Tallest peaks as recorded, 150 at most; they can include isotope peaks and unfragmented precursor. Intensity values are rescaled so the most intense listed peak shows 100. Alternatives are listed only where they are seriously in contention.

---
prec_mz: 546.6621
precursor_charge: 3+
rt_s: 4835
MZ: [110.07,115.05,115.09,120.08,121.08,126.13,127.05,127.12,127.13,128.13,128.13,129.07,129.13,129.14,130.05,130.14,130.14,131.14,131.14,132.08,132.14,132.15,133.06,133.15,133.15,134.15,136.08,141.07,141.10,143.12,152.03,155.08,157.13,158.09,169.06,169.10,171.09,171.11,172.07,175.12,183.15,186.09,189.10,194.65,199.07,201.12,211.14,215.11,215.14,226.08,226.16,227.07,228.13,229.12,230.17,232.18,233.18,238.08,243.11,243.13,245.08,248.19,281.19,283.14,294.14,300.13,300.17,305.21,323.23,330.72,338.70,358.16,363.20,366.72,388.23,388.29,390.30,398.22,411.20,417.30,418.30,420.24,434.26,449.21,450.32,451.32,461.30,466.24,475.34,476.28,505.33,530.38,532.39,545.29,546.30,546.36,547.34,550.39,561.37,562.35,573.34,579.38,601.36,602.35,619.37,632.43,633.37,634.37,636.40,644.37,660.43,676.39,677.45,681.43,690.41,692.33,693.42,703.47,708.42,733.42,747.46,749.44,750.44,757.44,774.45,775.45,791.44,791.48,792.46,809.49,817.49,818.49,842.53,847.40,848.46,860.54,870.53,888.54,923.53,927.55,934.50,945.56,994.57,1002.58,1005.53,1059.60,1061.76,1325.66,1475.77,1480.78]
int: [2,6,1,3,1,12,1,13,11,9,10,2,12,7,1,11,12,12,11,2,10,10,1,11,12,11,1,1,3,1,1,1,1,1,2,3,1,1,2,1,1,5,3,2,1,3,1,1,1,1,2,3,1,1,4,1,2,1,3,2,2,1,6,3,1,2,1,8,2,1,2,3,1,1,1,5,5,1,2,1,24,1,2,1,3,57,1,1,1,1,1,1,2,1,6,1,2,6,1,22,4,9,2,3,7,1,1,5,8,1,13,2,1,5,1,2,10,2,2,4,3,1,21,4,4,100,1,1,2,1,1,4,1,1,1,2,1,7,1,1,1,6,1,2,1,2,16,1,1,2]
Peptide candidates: {"[TMTpro]-ILEDIGGGQK[TMTpro]": 0.99}
Theoretical neutral mass: 1636.9645 Da
Share of listed intensity explained: 77%
Bonds covered: 8 of 9
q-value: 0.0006
Observed mass: 1636.964 Da
Assignments: 115.05 (internal GG); 126.13 (reporter ion); 127.12 (reporter ion); 127.13 (reporter ion); 128.13 (reporter ion); 128.13 (reporter ion); 129.13 (reporter ion); 129.14 (reporter ion); 130.14 (reporter ion); 130.14 (reporter ion); 131.14 (reporter ion); 131.14 (reporter ion); 132.14 (reporter ion); 132.15 (reporter ion); 133.15 (reporter ion); 133.15 (reporter ion); 134.15 (reporter ion); 143.12 (internal IG-CO); 158.09 (internal GQ-CO); 171.11 (internal IG); 172.07 (internal GGG); 186.09 (internal GQ); 201.12 (internal DI-CO); 215.14 (internal LE-CO); 226.16 (y1++); 227.07 (internal ED-H2O); 228.13 (internal IGG); 229.12 (internal DI); 243.11 (internal GGQ); 243.13 (internal LE); 245.08 (internal ED); 300.13 (internal GGGQ); 305.21 (cleaved tag); 338.70 (y4-NH3++); 358.16 (internal LED); 390.30 (a1); 418.30 (b1); 451.32 (y1); 562.35 (y2-NH3); 579.38 (y2); 619.37 (y3-NH3); 632.43 (a3); 636.40 (y3); 660.43 (b3); 676.39 (y4-NH3); 693.42 (y4); 733.42 (y5-NH3); 747.46 (a4); 750.44 (y5); 757.44 (b4-H2O); 775.45 (b4); 860.54 (a5); 870.53 (b5-H2O); 888.54 (b5); 927.55 (b6-H2O); 945.56 (b6); 1002.58 (b7); 1059.60 (b8)

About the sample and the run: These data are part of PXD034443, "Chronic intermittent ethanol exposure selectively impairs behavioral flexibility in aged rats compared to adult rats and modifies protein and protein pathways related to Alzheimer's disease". The sample material stems from Rattus norvegicus. Protease for the digest: trypsin. Acquisition instrument: Q Exactive HF.